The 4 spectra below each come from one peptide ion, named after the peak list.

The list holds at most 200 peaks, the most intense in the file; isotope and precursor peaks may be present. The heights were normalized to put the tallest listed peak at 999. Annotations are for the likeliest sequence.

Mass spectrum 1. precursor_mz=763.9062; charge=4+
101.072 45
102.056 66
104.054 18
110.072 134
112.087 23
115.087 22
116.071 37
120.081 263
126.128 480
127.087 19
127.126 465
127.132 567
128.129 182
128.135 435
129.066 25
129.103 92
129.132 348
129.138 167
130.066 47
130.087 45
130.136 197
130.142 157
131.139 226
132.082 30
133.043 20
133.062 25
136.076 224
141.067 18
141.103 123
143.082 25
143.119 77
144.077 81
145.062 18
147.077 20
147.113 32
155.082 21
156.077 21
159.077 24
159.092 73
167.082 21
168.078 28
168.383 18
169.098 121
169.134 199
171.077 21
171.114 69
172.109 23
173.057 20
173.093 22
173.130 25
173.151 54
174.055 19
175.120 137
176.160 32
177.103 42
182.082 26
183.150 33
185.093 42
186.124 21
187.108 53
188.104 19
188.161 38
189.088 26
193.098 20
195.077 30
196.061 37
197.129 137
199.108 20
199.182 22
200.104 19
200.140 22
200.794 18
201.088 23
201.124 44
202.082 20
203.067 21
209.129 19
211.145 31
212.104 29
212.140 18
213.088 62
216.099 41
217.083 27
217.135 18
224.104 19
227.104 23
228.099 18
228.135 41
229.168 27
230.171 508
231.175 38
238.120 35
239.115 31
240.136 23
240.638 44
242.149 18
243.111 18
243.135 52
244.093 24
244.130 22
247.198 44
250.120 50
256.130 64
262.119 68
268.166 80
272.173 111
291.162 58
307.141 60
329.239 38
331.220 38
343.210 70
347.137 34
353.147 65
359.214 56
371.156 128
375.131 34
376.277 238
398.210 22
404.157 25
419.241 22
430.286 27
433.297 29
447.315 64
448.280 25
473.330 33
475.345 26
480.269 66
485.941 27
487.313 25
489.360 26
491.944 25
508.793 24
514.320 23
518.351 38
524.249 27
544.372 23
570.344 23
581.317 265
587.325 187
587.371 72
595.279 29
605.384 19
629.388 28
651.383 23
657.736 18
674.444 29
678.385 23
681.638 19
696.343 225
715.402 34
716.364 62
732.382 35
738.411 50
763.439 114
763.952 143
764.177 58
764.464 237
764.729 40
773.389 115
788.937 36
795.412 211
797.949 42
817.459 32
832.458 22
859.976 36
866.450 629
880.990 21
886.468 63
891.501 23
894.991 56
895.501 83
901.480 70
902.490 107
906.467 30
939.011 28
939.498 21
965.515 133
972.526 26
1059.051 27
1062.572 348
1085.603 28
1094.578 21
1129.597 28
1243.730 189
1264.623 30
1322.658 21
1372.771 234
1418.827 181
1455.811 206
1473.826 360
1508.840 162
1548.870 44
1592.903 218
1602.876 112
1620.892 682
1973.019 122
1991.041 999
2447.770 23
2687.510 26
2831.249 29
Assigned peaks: y1 175.120, y2 272.173, y3 343.210, y3++ 172.109, y4 480.269, y4++ 240.638, y5 581.317, y5++ 291.162, y6 696.343, y7 795.412, y7++ 398.210, y8 866.450, y9 965.515, y10 1062.572, y12 1264.623, b1 359.214, b3 587.325, b4 716.364, b5 773.389, b6 886.468, b7 1243.730, b8 1372.771, b9 1473.826, b10 1620.892, b12++ 894.991, b14 1991.041, b17++ 1129.597, b8-NH3++ 678.385, b9-H2O 1455.811, b10-H2O 1602.876, b14-H2O 1973.019, a1 331.220, a10 1592.903, int(AS-H2O) 141.067, int(PA-CO) 141.103, int(GL-CO) 143.119, int(AS) 159.077, int(PA) 169.098, int(PV-CO) 169.134, int(GL) 171.114, int(DP-CO) 185.093, int(DT-CO) 189.088, int(PV) 197.129, int(SD) 203.067, int(DP) 213.088, int(DT) 217.083, int(PAS-H2O) 238.120, int(TH) 239.115, int(PAS) 256.130, int(PVA) 268.166, int(PASD) 371.156, E immonium 102.056, H immonium 110.072, R-NH3 immonium 112.087, F immonium 120.081, whole tag 230.171, tag reporter 126.128, tag reporter 127.126, tag reporter 127.132, tag reporter 128.129, tag reporter 128.135, tag reporter 129.132, tag reporter 129.138, tag reporter 130.136, tag reporter 130.142, tag reporter 131.139, whole tag isotope 231.175
Possible peptides: {"(+229.16)-ELDEGLK(+229.16)ETFPASDPVAVDTHAPR": "confident"}
Formula: C129[13C]8H216N32[15N]2O44
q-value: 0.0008
From protein: Uncharacterized protein (H16_B1258, Q0K1S6)
Protein positions: 27-50

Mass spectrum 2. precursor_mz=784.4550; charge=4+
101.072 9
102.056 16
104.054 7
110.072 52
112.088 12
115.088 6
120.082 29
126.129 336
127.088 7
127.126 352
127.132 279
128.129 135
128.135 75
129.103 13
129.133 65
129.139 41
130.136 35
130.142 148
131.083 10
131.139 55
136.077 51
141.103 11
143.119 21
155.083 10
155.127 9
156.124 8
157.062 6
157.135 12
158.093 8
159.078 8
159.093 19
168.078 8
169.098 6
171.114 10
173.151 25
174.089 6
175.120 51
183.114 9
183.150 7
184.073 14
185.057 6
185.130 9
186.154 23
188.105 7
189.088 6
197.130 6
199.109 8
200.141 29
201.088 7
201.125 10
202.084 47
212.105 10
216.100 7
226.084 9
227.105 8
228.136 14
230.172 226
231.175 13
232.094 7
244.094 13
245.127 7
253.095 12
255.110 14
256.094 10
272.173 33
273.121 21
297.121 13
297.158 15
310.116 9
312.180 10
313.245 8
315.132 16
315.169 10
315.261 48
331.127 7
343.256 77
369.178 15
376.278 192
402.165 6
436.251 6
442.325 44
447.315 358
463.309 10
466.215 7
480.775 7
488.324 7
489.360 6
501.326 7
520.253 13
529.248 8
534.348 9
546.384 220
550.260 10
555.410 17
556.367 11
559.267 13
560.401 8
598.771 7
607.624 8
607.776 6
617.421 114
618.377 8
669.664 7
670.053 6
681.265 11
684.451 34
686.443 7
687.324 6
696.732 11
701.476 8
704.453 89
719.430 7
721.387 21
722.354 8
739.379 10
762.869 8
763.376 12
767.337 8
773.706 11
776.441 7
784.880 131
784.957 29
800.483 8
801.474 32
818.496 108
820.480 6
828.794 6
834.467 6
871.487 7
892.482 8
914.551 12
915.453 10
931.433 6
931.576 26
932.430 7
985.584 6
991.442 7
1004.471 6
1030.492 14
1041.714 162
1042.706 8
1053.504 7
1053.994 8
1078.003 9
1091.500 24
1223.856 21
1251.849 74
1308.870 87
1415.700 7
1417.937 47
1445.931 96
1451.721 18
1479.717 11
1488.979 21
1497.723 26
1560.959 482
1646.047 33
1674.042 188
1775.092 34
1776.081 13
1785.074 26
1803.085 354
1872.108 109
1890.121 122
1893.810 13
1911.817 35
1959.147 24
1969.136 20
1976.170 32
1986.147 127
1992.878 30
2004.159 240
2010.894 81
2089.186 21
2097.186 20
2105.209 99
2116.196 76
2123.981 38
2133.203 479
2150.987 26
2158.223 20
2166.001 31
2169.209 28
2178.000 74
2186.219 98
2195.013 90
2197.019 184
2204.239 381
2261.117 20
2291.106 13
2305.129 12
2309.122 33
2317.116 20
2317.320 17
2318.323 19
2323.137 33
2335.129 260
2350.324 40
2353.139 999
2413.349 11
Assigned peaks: y1 376.278, y2 447.315, y3 546.384, y4 617.421, y5 704.453, y6 818.496, y7 931.576, b1 343.256, b2 442.325, b3 555.410, b4 684.451, b5 1041.714, b7 1251.849, b8 1308.870, b9 1445.931, b10 1560.959, b11 1674.042, b12 1803.085, b13 1890.121, b14 2004.159, b15 2133.203, b16 2204.239, b17 2317.320, y5-H2O 686.443, y6-H2O 800.483, y6-NH3 801.474, y7-NH3 914.551, y8-NH3 985.584, b12-H2O 1785.074, b13-H2O 1872.108, b14-H2O 1986.147, b16-H2O 2186.219, b18-H2O 2413.349, a1 315.261, a7 1223.856, a9 1417.937, a11 1646.047, a12 1775.092, a14 1976.170, a15 2105.209, int(SA-CO) 131.083, int(LG-CO) 143.119, int(AI-CO) 157.135, int(SA) 159.078, int(LG) 171.114, int(SN-CO) 174.089, int(SN-H2O) 184.073, int(AI) 185.130, int(IN-CO) 200.141, int(EA) 201.088, int(SN) 202.084, int(NE-CO) 216.100, int(NE-H2O) 226.084, int(IN) 228.136, int(NE) 244.094, int(HD) 253.095, int(NSA-H2O) 255.110, int(NSA) 273.121, int(NEA-H2O) 297.121, int(INS-H2O) 297.158, int(GHD) 310.116, int(NEA) 315.132, int(INS) 315.169, int(ESN) 331.127, int(SNEA) 402.165, int(PLGHD) 520.253, E immonium 102.056, H immonium 110.072, whole tag 230.172, tag reporter 126.129, tag reporter 127.126, tag reporter 127.132, tag reporter 128.129, tag reporter 128.135, tag reporter 129.133, tag reporter 129.139, tag reporter 130.136, tag reporter 130.142, tag reporter 131.139, whole tag isotope 231.175, a12 isotope 1776.081, b17 isotope 2318.323
Possible peptides: {"(+229.16)-IVLEK(+229.16)PLGHDLESNEAINSAVAK(+229.16)": "confident"}
Formula: C131[13C]12H239N32[15N]3O42
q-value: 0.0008
From protein: Glucose-6-phosphate 1-dehydrogenase (zwf3, Q0JY26)
Protein positions: 140-162

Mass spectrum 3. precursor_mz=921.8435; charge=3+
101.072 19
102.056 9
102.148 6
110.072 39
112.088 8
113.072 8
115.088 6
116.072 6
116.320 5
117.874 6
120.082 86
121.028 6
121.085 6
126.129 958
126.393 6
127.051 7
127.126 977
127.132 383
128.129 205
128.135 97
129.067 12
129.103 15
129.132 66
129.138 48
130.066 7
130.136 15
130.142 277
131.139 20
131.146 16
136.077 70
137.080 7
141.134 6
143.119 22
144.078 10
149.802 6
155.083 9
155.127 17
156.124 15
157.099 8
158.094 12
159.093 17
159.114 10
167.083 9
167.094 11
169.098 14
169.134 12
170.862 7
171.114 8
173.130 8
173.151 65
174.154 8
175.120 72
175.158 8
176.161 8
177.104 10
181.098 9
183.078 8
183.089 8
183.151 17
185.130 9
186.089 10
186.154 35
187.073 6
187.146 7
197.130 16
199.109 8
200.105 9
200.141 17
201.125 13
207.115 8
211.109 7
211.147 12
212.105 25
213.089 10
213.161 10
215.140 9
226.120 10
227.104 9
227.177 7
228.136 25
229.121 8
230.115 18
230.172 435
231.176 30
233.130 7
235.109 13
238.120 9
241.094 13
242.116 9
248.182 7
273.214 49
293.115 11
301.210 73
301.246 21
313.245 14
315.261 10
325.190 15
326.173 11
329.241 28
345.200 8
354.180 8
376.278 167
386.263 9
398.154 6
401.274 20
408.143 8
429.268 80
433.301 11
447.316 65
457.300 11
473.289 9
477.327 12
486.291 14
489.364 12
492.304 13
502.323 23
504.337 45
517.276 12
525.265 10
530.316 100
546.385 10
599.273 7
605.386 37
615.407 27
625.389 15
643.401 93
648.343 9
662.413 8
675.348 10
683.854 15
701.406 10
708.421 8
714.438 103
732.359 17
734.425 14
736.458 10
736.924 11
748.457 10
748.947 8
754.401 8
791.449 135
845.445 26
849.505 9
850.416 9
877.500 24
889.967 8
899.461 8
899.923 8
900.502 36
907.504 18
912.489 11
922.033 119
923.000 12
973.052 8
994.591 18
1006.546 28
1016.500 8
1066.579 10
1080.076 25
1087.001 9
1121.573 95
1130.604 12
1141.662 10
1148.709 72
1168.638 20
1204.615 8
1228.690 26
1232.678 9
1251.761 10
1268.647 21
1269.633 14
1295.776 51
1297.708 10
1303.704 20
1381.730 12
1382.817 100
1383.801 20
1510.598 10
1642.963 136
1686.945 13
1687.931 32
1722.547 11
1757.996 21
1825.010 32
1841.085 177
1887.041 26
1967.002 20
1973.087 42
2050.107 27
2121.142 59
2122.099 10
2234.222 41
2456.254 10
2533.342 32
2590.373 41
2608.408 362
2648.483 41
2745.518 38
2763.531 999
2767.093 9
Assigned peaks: y1 376.278, y2 447.316, y3 504.337, y4 605.386, y5 734.425, y6 791.449, y7 1148.709, y8 1295.776, y9 1382.817, y10++ 748.457, y11 1642.963, y12 1757.996, y13 1887.041, y14 2050.107, y15 2121.142, y16 2234.222, b1 301.210, b2 429.268, b3 530.316, b4 643.401, b5 714.438, b6 877.500, b7 1006.546, b8 1121.573, b9 1268.647, b10 1381.730, b13 1973.087, b15++ 1080.076, b16++ 1130.604, b4-H2O 625.389, a1 273.214, a2 401.274, a3 502.323, a4 615.407, a6 849.505, prec 2763.531, int(TGA-H2O) 212.105, int(TGA) 230.115, int(YED) 408.143, Q immonium 101.072, E immonium 102.056, F immonium 120.082, Y immonium 136.077, whole tag 230.172, tag reporter 126.129, tag reporter 127.126, tag reporter 127.132, tag reporter 128.129, tag reporter 128.135, tag reporter 129.132, tag reporter 129.138, tag reporter 130.136, tag reporter 130.142, tag reporter 131.139, tag reporter 131.146, F immonium isotope 121.085, Y immonium isotope 137.080, whole tag isotope 231.176
Possible peptides: {"(+229.16)-AQTIAYEDFISFK(+229.16)GETGAK(+229.16)": "confident"}
Formula: C118[13C]12H202N25[15N]3O37
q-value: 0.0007
From protein: Ribosome-binding ATPase YchF (ychF, Q0K6G9)
Protein positions: 319-337

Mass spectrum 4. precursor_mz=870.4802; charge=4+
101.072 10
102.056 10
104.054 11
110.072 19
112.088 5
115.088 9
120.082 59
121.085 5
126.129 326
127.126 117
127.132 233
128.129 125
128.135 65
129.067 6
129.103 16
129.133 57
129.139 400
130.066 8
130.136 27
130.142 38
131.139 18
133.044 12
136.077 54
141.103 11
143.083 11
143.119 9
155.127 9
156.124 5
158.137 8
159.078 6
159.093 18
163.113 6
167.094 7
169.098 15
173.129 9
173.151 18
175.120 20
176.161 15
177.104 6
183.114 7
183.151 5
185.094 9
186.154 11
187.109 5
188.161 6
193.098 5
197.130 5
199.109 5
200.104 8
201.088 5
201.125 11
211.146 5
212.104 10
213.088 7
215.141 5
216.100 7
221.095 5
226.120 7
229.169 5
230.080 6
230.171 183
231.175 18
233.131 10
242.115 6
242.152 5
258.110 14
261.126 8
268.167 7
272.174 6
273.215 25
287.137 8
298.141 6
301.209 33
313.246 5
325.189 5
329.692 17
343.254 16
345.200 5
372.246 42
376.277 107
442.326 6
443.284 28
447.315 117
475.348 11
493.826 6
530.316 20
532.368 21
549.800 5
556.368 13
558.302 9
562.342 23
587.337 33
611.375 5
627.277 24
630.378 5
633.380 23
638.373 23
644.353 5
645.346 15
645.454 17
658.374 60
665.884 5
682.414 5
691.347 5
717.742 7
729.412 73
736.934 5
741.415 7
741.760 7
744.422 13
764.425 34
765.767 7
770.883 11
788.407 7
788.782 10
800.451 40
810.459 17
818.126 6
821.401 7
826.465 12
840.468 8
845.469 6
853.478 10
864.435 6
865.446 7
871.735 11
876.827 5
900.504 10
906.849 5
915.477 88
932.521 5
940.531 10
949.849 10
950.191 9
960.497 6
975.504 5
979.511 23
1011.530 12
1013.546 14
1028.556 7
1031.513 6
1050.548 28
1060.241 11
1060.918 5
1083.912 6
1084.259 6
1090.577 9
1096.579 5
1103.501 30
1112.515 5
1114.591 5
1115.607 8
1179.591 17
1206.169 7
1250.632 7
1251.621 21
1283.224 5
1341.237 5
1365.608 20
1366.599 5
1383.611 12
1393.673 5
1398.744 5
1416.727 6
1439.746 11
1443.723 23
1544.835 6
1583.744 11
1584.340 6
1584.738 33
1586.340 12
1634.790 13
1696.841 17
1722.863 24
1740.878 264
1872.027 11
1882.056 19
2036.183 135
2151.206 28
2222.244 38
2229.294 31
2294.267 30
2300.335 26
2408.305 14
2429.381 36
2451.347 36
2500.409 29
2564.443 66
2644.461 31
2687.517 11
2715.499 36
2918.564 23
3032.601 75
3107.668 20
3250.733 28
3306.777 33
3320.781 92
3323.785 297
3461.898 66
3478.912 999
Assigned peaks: y1 376.277, y2 447.315, y3 562.342, y4 633.380, y5 764.425, y8 979.511, y9 1050.548, y10 1179.591, y11 1250.632, y14 2036.183, y15 2151.206, y15+++ 717.742, y16 2222.244, y16+++ 741.415, y18+++ 788.782, y19 2451.347, y20 2564.443, y27 3107.668, y28+++ 1060.241, b1 301.209, b2 372.246, b3 443.284, b4 530.316, b5 587.337, b6 658.374, b7 729.412, b8 800.451, b9 915.477, b10 1028.556, b15 1443.723, b17 1872.027, b18 2229.294, b19 2300.335, b20 2429.381, b20+++ 810.459, b21 2500.409, b23 2644.461, b24 2715.499, b27 3032.601, a1 273.215, a6 630.378, a24 2687.517, prec 3478.912, int(GAA) 200.104, int(ASG) 216.100, int(AAD) 258.110, int(AASG) 287.137, E immonium 102.056, M immonium 104.054, whole tag 230.171, tag reporter 126.129, tag reporter 127.126, tag reporter 127.132, tag reporter 128.129, tag reporter 128.135, tag reporter 129.133, tag reporter 129.139, tag reporter 130.136, tag reporter 130.142, tag reporter 131.139, whole tag isotope 231.175
Possible peptides: {"(+229.16)-AAASGAAADLSAAADK(+229.16)AK(+229.16)AEAGSAMADAK(+229.16)": "confident"}
Formula: C136[13C]16H256N36[15N]4O49S
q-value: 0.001
From protein: LIPOPROTEIN (H16_A3341, Q0K6G1)
Protein positions: 61-89

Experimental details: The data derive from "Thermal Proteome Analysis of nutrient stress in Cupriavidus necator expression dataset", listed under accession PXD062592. The sample comes from Cupriavidus necator H16. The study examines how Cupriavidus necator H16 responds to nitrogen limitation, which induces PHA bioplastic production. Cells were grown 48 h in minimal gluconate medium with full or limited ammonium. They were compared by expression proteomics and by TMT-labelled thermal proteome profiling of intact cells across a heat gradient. Digestion protease: trypsin. Mass spectrometer: Q Exactive. Multiply charged fragments may be listed at their singly charged m/z, since the data were charge-deconvoluted.